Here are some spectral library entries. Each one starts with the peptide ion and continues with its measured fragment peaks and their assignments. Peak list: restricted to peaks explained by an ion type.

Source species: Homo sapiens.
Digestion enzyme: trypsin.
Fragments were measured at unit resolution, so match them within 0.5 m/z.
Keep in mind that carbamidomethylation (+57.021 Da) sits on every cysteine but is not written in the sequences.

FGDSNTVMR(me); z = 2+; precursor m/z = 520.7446
mass_to_charge:104.0 | h:154 | label:Imm-M
mass_to_charge:177.1 | h:272 | label:a2
mass_to_charge:187.1 | h:342 | label:b2-18
mass_to_charge:189.1 | h:148 | label:y1
mass_to_charge:205.1 | h:361 | label:b2
mass_to_charge:320.1 | h:415 | label:b3 or y2
mass_to_charge:419.2 | h:312 | label:y3
mass_to_charge:438.3 | h:136 | label:y8-18^2
mass_to_charge:502.2 | h:181 | label:y4-18
mass_to_charge:634.2 | h:322 | label:y5
mass_to_charge:721.3 | h:530 | label:y6 or b7
mass_to_charge:836.3 | h:612 | label:y7
mass_to_charge:837.3 | h:212 | label:y7+i
mass_to_charge:852.3 | h:137 | label:b8
mass_to_charge:876.3 | h:147 | label:y8-17
mass_to_charge:893.3 | h:999 | label:y8
mass_to_charge:894.3 | h:416 | label:y8+i
Certainty: probable, 85%

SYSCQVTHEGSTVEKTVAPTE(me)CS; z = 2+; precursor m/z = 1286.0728
mass_to_charge:266.1 | h:112 | label:y2
mass_to_charge:391.1 | h:90 | label:y3-18
mass_to_charge:409.2 | h:123 | label:y3
mass_to_charge:492.2 | h:73 | label:y4-18
mass_to_charge:607.2 | h:999 | label:y5
mass_to_charge:626.2 | h:65 | label:b5
mass_to_charge:678.2 | h:420 | label:y6
mass_to_charge:679.3 | h:100 | label:y6+i
mass_to_charge:963.3 | h:76 | label:b8
mass_to_charge:1092.4 | h:150 | label:b9
mass_to_charge:1093.3 | h:79 | label:b9+i
mass_to_charge:1418.5 | h:71 | label:b13-18
mass_to_charge:1436.6 | h:86 | label:b13
mass_to_charge:1437.5 | h:75 | label:b13+i
mass_to_charge:1479.6 | h:66 | label:y14
mass_to_charge:1565.5 | h:107 | label:b14
mass_to_charge:1566.6 | h:95 | label:b14+i
mass_to_charge:1693.6 | h:97 | label:b15
mass_to_charge:1694.7 | h:106 | label:b15+i
mass_to_charge:1745.7 | h:67 | label:y16
mass_to_charge:1846.7 | h:73 | label:y17
mass_to_charge:1893.7 | h:129 | label:b17
mass_to_charge:1894.8 | h:116 | label:b17+i
mass_to_charge:1964.8 | h:228 | label:b18
mass_to_charge:1965.8 | h:297 | label:b18+i
Certainty: probable, 90%

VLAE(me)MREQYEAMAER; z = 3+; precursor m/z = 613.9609
mass_to_charge:175.2 | h:95 | label:y1
mass_to_charge:185.2 | h:413 | label:a2
mass_to_charge:213.1 | h:185 | label:b2
mass_to_charge:284.2 | h:34 | label:b3
mass_to_charge:375.2 | h:27 | label:y3
mass_to_charge:506.2 | h:46 | label:y4
mass_to_charge:577.2 | h:114 | label:y5
mass_to_charge:578.2 | h:30 | label:y5+i
mass_to_charge:641.7 | h:25 | label:y10^2
mass_to_charge:706.2 | h:64 | label:y6
mass_to_charge:707.2 | h:97 | label:y11^2
mass_to_charge:778.7 | h:165 | label:y12^2
mass_to_charge:814.3 | h:999 | label:y13^2
mass_to_charge:869.4 | h:40 | label:y7
mass_to_charge:871.2 | h:222 | label:y14^2
mass_to_charge:1126.4 | h:26 | label:y9
Certainty: probable, 85%

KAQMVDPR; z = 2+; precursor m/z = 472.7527
mass_to_charge:101.1 | h:31 | label:a1
mass_to_charge:175.1 | h:107 | label:y1
mass_to_charge:254.1 | h:29 | label:y2-18
mass_to_charge:255.1 | h:47 | label:y2-17
mass_to_charge:272.1 | h:999 | label:y2
mass_to_charge:328.1 | h:33 | label:b3
mass_to_charge:459.3 | h:38 | label:b4
mass_to_charge:486.2 | h:30 | label:y4
mass_to_charge:558.2 | h:31 | label:b5
mass_to_charge:655.3 | h:32 | label:b6-18
mass_to_charge:673.2 | h:235 | label:b6
mass_to_charge:674.2 | h:82 | label:b6+i
mass_to_charge:745.4 | h:29 | label:y6
mass_to_charge:816.3 | h:35 | label:y7
Certainty: secure, 99%